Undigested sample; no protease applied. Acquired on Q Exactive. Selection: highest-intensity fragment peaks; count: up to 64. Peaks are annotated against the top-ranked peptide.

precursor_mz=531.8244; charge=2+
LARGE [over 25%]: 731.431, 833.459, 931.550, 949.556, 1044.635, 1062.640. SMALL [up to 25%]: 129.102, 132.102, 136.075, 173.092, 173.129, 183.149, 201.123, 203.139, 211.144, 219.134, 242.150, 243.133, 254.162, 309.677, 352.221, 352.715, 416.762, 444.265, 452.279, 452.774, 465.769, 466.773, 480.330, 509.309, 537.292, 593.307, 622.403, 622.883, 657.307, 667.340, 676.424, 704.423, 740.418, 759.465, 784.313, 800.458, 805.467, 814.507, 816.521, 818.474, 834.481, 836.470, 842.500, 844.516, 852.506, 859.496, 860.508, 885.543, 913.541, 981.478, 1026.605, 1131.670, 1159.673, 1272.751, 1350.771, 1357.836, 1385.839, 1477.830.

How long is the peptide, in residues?
10 amino acid residues.

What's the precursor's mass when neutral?
1061.634 Da, found by subtracting 1.00728 from the m/z and multiplying the difference by 2.

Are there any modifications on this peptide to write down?
No reportable modification.

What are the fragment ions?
[(132.102, "y_1"), (219.134, "y_2"), (852.506, "y_8"), (949.556, "y_9"), (211.144, "b_2"), (480.330, "b_4"), (731.431, "b_7"), (844.516, "b_8"), (931.550, "b_9"), (201.123, "y_2-H2O"), (466.773, "y_9-NH3++"), (913.541, "b_9-H2O"), (183.149, "a_2"), (816.521, "a_8"), (1062.640, "parent")]

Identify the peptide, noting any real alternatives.
IPLRHGGLSL 99%

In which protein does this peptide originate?
Selenide, water dikinase 1 (SEPHS1, P49903), residues 73 to 82 (shared; other genes: 1).

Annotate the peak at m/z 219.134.
m/z 219.134, ion y_2, the last 2 residues (SL), charge 1+.

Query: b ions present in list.
b2, b4, b7, b8 and b9.

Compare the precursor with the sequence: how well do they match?
Error -0.3 ppm vs. calculated m/z 531.8246.